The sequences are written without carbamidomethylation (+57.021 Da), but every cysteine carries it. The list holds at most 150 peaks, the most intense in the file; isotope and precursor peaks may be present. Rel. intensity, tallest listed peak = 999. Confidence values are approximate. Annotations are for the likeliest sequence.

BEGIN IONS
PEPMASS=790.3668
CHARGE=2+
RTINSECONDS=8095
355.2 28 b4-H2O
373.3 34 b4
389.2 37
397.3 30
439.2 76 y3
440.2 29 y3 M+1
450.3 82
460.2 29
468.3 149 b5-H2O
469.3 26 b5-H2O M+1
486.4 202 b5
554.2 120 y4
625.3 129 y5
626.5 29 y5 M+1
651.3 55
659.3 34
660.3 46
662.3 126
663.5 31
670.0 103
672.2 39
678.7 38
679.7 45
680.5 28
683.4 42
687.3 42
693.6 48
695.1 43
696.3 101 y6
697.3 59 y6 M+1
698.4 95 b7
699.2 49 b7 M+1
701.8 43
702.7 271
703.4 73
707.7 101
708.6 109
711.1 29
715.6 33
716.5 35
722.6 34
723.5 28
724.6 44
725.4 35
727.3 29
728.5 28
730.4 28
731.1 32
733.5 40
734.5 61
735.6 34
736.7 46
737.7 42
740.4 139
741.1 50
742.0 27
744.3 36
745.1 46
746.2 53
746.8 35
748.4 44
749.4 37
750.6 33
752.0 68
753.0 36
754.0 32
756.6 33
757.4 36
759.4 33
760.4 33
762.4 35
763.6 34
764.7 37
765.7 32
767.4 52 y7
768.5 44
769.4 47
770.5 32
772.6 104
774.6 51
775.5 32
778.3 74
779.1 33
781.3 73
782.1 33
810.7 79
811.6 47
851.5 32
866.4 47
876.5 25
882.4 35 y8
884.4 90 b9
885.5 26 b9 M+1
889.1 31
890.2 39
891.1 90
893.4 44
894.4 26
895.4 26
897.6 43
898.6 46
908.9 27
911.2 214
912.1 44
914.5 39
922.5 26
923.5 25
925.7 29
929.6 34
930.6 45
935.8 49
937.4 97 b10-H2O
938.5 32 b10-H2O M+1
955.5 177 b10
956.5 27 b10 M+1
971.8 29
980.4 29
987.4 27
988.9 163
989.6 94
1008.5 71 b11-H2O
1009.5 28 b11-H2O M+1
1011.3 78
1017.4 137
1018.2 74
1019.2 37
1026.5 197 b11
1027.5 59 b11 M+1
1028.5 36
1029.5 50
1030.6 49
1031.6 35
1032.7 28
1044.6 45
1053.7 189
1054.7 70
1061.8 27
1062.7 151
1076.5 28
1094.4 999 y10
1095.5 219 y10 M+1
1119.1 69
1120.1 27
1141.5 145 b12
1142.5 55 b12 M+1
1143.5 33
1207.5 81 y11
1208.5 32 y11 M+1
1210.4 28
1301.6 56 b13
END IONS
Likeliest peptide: ASLTLPDDAAADCLF (prob. 0.99)
PTMs: only the fixed ones | Precursor error: -2.9 ppm | Matched intensity: 37% | Backbone bonds with an ion: 9 of 14 | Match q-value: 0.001 | Protein's organism: Homo sapiens | Residues the ladder does not order: A1-T4, P6-D7, L14-F15

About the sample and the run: Source species: Homo sapiens. Recorded for this sample: method: Orbitrap Fusion Lumos, chymotrypsin digest, CID. The proteins underwent chymotrypsin digestion. Peptides were fragmented with CID. The fragment scans are low resolution (about ±0.5 m/z).